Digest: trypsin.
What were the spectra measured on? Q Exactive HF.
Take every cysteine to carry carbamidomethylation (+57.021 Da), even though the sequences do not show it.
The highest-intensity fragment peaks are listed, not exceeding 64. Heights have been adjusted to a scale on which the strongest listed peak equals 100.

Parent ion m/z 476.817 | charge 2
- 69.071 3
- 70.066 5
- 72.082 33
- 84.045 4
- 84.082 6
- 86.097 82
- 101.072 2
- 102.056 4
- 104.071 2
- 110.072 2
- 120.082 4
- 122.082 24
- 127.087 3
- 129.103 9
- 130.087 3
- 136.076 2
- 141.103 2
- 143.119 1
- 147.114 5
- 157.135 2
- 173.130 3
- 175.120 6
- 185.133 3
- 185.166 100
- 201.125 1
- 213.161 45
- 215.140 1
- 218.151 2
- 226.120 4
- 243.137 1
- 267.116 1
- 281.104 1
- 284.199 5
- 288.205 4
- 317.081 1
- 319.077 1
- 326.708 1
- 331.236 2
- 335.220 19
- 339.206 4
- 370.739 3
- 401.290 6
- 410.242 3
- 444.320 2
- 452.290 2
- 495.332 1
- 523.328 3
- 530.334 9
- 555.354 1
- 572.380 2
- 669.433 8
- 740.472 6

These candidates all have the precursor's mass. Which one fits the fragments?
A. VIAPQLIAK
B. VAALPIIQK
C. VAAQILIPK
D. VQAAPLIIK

It's A: VIAPQLIAK.

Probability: 99%
What each peak is: 185.166 (a2); 86.097 (imm(L/I)); 213.161 (b2); 72.082 (imm(V)); 335.220 (y6++); 129.103 (y1-H2O); 669.433 (y6); 740.472 (y7); 84.082 (imm(K-NH3)); 147.114 (y1); 70.066 (imm(P)); 284.199 (b3); 226.120 (internal-PQ); 84.045 (imm(Q-NH3)); 339.206 (internal-PQL); 410.242 (internal-IAPQ); 370.739 (y7++); 523.328 (internal-PQLIA); 130.087 (y1-NH3); 218.151 (y2); 444.320 (y4); 331.236 (y3); 101.072 (imm(Q)); 572.380 (y5); 452.290 (internal-PQLI); 201.125 (y2-NH3); 326.708 (y6-NH3++); 555.354 (y5-NH3)